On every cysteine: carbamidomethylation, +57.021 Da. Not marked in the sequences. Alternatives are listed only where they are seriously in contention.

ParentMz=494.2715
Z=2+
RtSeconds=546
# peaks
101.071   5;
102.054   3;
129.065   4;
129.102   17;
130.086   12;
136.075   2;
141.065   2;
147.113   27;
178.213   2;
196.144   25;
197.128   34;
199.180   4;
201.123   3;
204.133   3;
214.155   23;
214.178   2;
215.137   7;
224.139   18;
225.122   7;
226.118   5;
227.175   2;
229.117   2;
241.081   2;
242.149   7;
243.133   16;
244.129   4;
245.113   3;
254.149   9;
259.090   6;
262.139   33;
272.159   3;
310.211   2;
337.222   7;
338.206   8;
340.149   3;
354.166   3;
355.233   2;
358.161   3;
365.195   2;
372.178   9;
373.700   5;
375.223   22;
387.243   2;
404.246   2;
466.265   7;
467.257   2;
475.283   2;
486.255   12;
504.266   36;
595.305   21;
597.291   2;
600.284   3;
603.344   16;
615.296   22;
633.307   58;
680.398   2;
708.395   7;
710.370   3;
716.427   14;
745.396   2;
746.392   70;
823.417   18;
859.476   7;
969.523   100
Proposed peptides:
1. QLLEELDK, 99%
PTMs: none | Chemical formula: C43H74N10O16 | Monoisotopic mass: 986.5284 Da | Intensity explained: 68% | Bonds covered: 7 of 7 | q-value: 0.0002 | Neutral mass: 986.528 Da
Fragment annotation:
m/z 101.07: a1
m/z 102.05: immonium E
m/z 129.10: y1-H2O
m/z 130.09: y1-NH3
m/z 147.11: y1
m/z 199.18: internal-LL-CO
m/z 201.12: internal-LD-CO
m/z 214.16: a2
m/z 215.14: internal-LE-CO
m/z 224.14: b2-H2O
m/z 225.12: b2-NH3
m/z 227.18: internal-LL
m/z 229.12: internal-LD
m/z 241.08: internal-EE-H2O
m/z 242.15: b2
m/z 243.13: internal-LE
m/z 244.13: y2-H2O
m/z 245.11: y2-NH3
m/z 259.09: internal-EE
m/z 262.14: y2
m/z 337.22: b3-H2O
m/z 338.21: b3-NH3
m/z 340.15: internal-ELD-H2O
m/z 354.17: internal-LEE-H2O
m/z 355.23: b3
m/z 358.16: internal-ELD
m/z 372.18: internal-LEE
m/z 373.70: y6++
m/z 375.22: y3
m/z 466.27: b4-H2O
m/z 486.26: y4-H2O
m/z 504.27: y4
m/z 595.31: b5-H2O
m/z 615.30: y5-H2O
m/z 633.31: y5
m/z 708.40: b6-H2O
m/z 746.39: y6
m/z 823.42: b7-H2O
m/z 859.48: y7

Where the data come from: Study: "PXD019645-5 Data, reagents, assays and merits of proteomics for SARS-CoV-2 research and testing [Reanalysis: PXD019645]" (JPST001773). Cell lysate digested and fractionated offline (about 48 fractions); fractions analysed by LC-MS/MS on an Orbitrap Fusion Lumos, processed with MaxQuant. The peptides result from digestion with trypsin. Analysis was carried out on Orbitrap Fusion Lumos.